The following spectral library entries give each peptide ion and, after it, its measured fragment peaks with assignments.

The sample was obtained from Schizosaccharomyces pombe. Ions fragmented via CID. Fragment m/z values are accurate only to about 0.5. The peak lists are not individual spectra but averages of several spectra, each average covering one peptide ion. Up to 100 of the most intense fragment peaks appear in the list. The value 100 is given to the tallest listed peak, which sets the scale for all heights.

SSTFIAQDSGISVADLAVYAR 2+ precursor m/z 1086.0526
409.30 [24%] y3
500.30 [4%]
508.30 [22%] y4
518.30 [4%] b5-H2O
536.10 [5%] b5
571.40 [4%]
579.40 [22%] y5
580.40 [4%] y5 13C
589.40 [5%]
607.40 [4%] b6
692.50 [20%] y6
735.30 [3%] b7
807.40 [26%] y7
808.40 [7%] y7 13C
832.40 [4%] b8-H2O
850.30 [7%] b8
859.10 [3%]
878.50 [57%] y8
879.50 [15%] y8 13C
901.30 [4%]
919.40 [4%] b9-H2O
937.30 [6%] b9
949.30 [5%]
958.50 [6%]
976.40 [6%] b10-H2O
977.50 [20%] y9
978.60 [6%] y9 13C
999.20 [3%]
1012.20 [4%]
1050.90 [11%]
1053.60 [6%]
1054.40 [7%]
1064.50 [100%] y10
1065.60 [28%] y10 13C
1068.30 [12%]
1071.40 [7%]
1090.50 [3%] b11-NH3
1107.60 [12%] b11
1108.60 [6%] b11 13C
1144.40 [4%]
1159.50 [4%]
1176.40 [6%] b12-H2O
1177.70 [14%] y11
1178.70 [5%] y11 13C
1186.60 [4%]
1194.50 [7%] b12
1195.40 [4%] b12 13C
1234.60 [23%] y12
1235.70 [9%] y12 13C
1257.60 [6%]
1258.50 [4%]
1275.60 [12%] b13-H2O
1276.50 [6%]
1293.60 [8%] b13
1294.80 [3%]
1321.70 [26%] y13
1322.60 [10%] y13 13C
1328.40 [4%]
1345.30 [3%]
1346.60 [6%] b14-H2O
1364.60 [6%] b14
1365.50 [5%] b14 13C
1418.80 [4%] y14-H2O
1436.60 [23%] y14
1437.80 [11%]
1479.60 [8%] b15
1480.60 [4%] b15 13C
1547.00 [6%]
1547.70 [4%] y15-NH3
1556.60 [4%]
1564.80 [16%] y15
1565.80 [9%] y15 13C
1574.50 [6%]
1575.60 [6%]
1592.50 [9%]
1593.70 [5%]
1617.80 [6%] y16-H2O
1627.60 [5%]
1628.40 [4%]
1635.70 [29%] y16
1636.70 [16%] y16 13C
1645.60 [9%] b17-H2O
1646.80 [5%]
1663.80 [13%] b17
1664.70 [7%] b17 13C
1726.90 [7%]
1727.80 [4%]
1744.70 [15%] b18-H2O
1745.70 [9%] b18-H2O 13C
1749.00 [4%] y17
1762.70 [21%] b18
1763.70 [15%] b18 13C
1907.60 [5%]
1908.90 [4%] b19-NH3
1925.90 [7%] b19
1926.70 [8%]
1978.40 [4%]
1980.40 [4%]
1996.70 [6%]
1998.00 [5%]
Conf.: 0.99

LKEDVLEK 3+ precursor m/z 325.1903
129.20 [8%]
130.20 [3%]
147.20 [5%] y1
175.10 [5%]
182.10 [5%]
186.10 [14%] b3^2
195.10 [24%] y3^2
195.80 [4%]
211.30 [2%]
213.30 [3%]
214.10 [11%] a2
215.10 [3%]
225.00 [4%]
226.10 [5%]
227.10 [3%]
235.00 [3%]
240.20 [4%]
242.30 [3%]
243.80 [18%] b4^2
244.90 [4%]
251.30 [2%]
258.10 [20%] y2-H2O
259.20 [3%]
261.20 [2%]
263.10 [3%]
270.80 [8%]
272.70 [4%]
274.90 [3%]
276.20 [26%] y2
277.20 [3%]
279.30 [73%]
280.40 [6%]
281.10 [3%]
284.10 [13%]
287.00 [3%]
288.20 [7%]
289.40 [5%]
290.30 [4%]
293.30 [43%] b5^2
297.30 [5%]
298.10 [4%]
300.00 [3%]
301.80 [6%]
303.20 [5%]
304.40 [4%]
305.50 [3%]
306.60 [10%]
307.30 [40%]
308.10 [6%]
309.40 [3%]
310.30 [4%]
311.40 [3%]
312.70 [5%]
313.50 [16%]
316.30 [31%]
317.60 [7%]
318.60 [9%]
319.30 [32%] precursor-H2O^3
335.80 [14%]
336.90 [3%]
344.10 [2%]
349.80 [6%]
355.20 [3%]
357.60 [2%]
359.30 [3%]
364.90 [3%]
371.30 [3%]
373.00 [4%]
375.10 [2%]
380.20 [62%]
389.20 [100%] y3
390.30 [11%] y3 13C
392.30 [3%]
394.60 [4%]
400.40 [2%]
413.10 [4%]
414.10 [3%]
420.50 [2%]
421.50 [4%]
422.30 [4%]
423.40 [3%]
429.80 [5%]
430.80 [30%] y7^2
432.00 [3%]
434.70 [11%]
435.40 [8%]
445.30 [2%]
461.30 [3%]
468.30 [8%]
472.30 [9%]
473.30 [3%]
474.30 [2%]
477.90 [4%]
486.30 [25%] b4
487.30 [4%] b4 13C
488.30 [5%] y4
489.50 [2%]
549.40 [7%]
585.20 [16%] b5
586.40 [4%]
Conf.: 0.99

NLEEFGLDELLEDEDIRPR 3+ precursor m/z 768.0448
228.10 [2%] b2
272.30 [1%]
357.30 [4%] b3
406.20 [1%]
441.30 [2%]
471.10 [1%]
474.00 [3%]
486.40 [3%]
511.30 [3%]
541.30 [3%] y4
578.30 [2%]
599.50 [4%]
613.50 [1%]
615.80 [2%]
616.30 [1%]
628.20 [3%]
633.30 [5%] b5
636.40 [1%]
655.00 [2%]
657.70 [2%]
660.40 [3%]
666.20 [3%]
673.70 [3%]
677.40 [3%]
678.00 [5%]
679.90 [2%]
689.10 [2%]
690.20 [3%] b6
691.70 [3%]
692.80 [3%]
698.00 [2%]
702.00 [7%]
704.30 [4%]
706.60 [7%]
713.30 [4%]
715.60 [3%]
728.20 [4%]
730.30 [6%]
731.60 [4%]
732.60 [8%]
733.40 [11%]
734.20 [2%]
737.00 [2%]
738.50 [2%]
739.60 [8%]
741.40 [10%] y12-H2O^2
750.60 [25%] y12^2 or b13-H2O^2
751.60 [4%]
752.70 [6%]
756.60 [19%]
758.90 [11%]
761.40 [2%]
798.10 [2%]
800.40 [2%]
807.20 [8%] y13^2
807.70 [3%]
810.40 [18%]
835.60 [51%] y14^2
836.50 [7%]
848.00 [1%]
865.80 [2%]
875.40 [2%]
877.40 [2%]
881.70 [4%]
883.20 [4%]
887.10 [2%]
895.00 [2%]
901.30 [2%]
905.10 [4%]
909.00 [37%] y15^2
909.70 [19%]
918.40 [2%]
919.50 [5%]
928.20 [3%]
942.20 [2%]
946.20 [2%]
952.10 [3%]
965.20 [7%]
970.60 [3%]
973.60 [57%] y16^2
974.50 [28%]
993.00 [2%]
994.50 [2%]
1002.30 [2%]
1014.70 [2%]
1019.70 [3%]
1020.50 [4%]
1026.10 [2%]
1029.30 [23%] y8 or y17-H2O^2
1030.10 [8%]
1037.90 [97%] y17^2
1038.60 [100%]
1043.50 [2%]
1047.90 [1%]
1054.20 [2%]
1069.00 [2%]
1095.10 [2%]
1099.70 [17%]
1100.50 [6%]
1261.50 [3%]
Conf.: 0.99

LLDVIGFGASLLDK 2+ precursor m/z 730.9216
262.20 [7%] y2
328.20 [6%]
342.30 [9%] b3
375.40 [8%]
413.40 [8%]
441.30 [18%] b4
488.30 [11%] y4
509.30 [5%]
526.40 [8%] a5
536.30 [6%] b5-H2O
554.30 [20%] b5
575.30 [18%] y5
584.30 [5%]
611.50 [8%] b6
641.30 [6%]
646.40 [13%] y6
648.50 [7%]
662.90 [7%]
667.50 [6%]
669.50 [5%]
672.10 [4%]
674.40 [5%] y13^2
676.50 [9%]
678.40 [9%]
680.80 [9%]
685.20 [8%]
687.70 [6%]
690.20 [9%]
691.70 [7%]
692.90 [7%]
695.50 [19%]
696.10 [11%]
697.40 [12%]
698.30 [10%]
700.40 [8%]
701.30 [8%]
703.40 [45%] y7
704.40 [22%] y7 13C
708.70 [25%]
709.70 [24%]
710.40 [9%]
712.40 [17%]
713.40 [20%]
714.50 [11%]
715.40 [13%]
716.50 [13%]
718.40 [19%]
718.90 [23%]
719.60 [13%]
721.80 [25%] precursor-H2O^2
740.50 [5%] b7-H2O
758.40 [16%] b7
767.20 [5%]
796.60 [8%]
815.50 [10%] b8
832.60 [6%]
835.50 [5%]
841.80 [7%]
850.50 [24%] y8
851.50 [9%] y8 13C
868.50 [6%] b9-H2O
886.60 [13%] b9
887.70 [7%] b9 13C
896.40 [6%]
907.50 [100%] y9
908.50 [22%] y9 13C
916.50 [8%]
930.80 [6%]
947.00 [7%]
955.40 [6%]
973.80 [11%]
974.60 [7%]
983.60 [7%]
988.40 [5%]
1008.60 [7%]
1020.50 [38%] y10
1021.60 [9%] y10 13C
1022.50 [5%]
1068.50 [6%]
1070.40 [4%]
1119.60 [5%] y11
1134.30 [3%]
1190.50 [5%]
1199.70 [11%] b12
1200.70 [7%] b12 13C
1234.50 [15%]
1235.60 [6%]
1314.60 [7%] b13
Conf.: 0.99